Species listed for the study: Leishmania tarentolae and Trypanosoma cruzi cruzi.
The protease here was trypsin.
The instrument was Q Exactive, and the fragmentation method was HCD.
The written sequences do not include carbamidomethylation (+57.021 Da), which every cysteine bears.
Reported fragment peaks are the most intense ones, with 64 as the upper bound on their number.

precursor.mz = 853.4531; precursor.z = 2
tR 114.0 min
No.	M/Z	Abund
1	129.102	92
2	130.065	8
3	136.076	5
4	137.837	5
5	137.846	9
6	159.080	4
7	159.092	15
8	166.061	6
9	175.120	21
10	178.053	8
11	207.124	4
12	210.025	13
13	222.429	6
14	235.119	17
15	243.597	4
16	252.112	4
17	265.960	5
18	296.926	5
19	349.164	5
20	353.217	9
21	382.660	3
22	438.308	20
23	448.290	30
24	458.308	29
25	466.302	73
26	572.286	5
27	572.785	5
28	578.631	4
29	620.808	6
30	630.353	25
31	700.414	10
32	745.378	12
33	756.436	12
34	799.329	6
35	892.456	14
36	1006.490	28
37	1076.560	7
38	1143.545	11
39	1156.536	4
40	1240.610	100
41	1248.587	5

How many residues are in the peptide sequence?
Length: 15 residues.

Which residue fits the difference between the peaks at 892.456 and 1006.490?
The gap comes to 114.034. The residue that fits is asparagine (N), residue mass 114.043.

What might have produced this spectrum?
(pyro)-QLKLPHNFDGDALVR - 0.99

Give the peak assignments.
y11 1240.610, b4 466.302, b4-H2O 448.290, y4 458.308, y9 1006.490, y6 630.353, y1 175.120, a4 438.308, int(PH) 235.119, y8 892.456, y7 745.378, y10 1143.545, b6 700.414, b3 353.217, b9 1076.560, y11++ 620.808, b11 1248.587, y10++ iso1 572.785, int(PHN) 349.164, y10++ 572.286, int(PH-CO) 207.124

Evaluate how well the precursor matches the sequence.
Calc. m/z 853.4547, error -1.8 ppm.

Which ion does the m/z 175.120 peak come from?
You are looking at y1 at m/z 175.120, which corresponds to the last residue (R), charge 1+.